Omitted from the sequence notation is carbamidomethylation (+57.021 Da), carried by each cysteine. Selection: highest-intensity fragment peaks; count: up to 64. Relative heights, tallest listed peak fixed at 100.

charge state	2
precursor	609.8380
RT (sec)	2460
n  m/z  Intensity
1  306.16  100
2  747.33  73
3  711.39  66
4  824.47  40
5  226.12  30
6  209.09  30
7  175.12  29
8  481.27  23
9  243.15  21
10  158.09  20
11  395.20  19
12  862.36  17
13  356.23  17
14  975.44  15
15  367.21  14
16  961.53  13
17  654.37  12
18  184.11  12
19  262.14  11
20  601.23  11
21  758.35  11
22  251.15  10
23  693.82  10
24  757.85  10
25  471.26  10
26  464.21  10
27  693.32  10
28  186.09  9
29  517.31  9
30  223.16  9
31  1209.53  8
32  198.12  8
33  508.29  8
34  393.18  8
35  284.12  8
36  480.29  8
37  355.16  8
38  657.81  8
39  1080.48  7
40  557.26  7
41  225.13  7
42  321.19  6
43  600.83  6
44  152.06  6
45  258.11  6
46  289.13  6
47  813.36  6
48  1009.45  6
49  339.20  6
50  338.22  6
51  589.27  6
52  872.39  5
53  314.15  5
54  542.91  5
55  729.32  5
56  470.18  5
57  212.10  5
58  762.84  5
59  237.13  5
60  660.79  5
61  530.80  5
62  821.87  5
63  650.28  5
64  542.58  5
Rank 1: GTVHLGHALSAR (0.99)
Mods: none
Calculated mass: 1217.6629 Da
Precursor mass error: -1.2 ppm
Share of listed intensity explained: 31%
Cleavages seen: 7 of 11
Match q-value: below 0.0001
From protein: Adenine deaminase (ade, Q5LM18)
Residues: 389-400
Protein's organism: Ruegeria pomeroyi
Precursor neutral mass: 1217.661 Da
Residues the ladder does not order: G1-T2, A8-A11
What each peak is:
  158.09 y1-NH3
  175.12 y1
  367.21 a4
  395.20 b4
  480.29 a5
  481.27 y9 2+
  508.29 b5
  517.31 y5
  530.80 y10 2+
  600.83 prec-H2O 2+
  654.37 y6
  711.39 y7
  824.47 y8
  961.53 y9
Looks chimeric with: NKIDPGEAMDK (2+, m/z 609.29): b2 243.15, y2 262.14, b3 356.23, y3 393.18, y4 464.21, b4 471.26, y6 650.28, y7 747.33, y8 862.36, y9 975.44

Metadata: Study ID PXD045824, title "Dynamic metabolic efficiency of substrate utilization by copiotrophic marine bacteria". The study covers Alteromonas macleodii and Ruegeria pomeroyi DSS-3. The sample: strain: DSS-3; material: cells; medium: glucose + acetate. Enzyme: trypsin. Instrument | Orbitrap Fusion.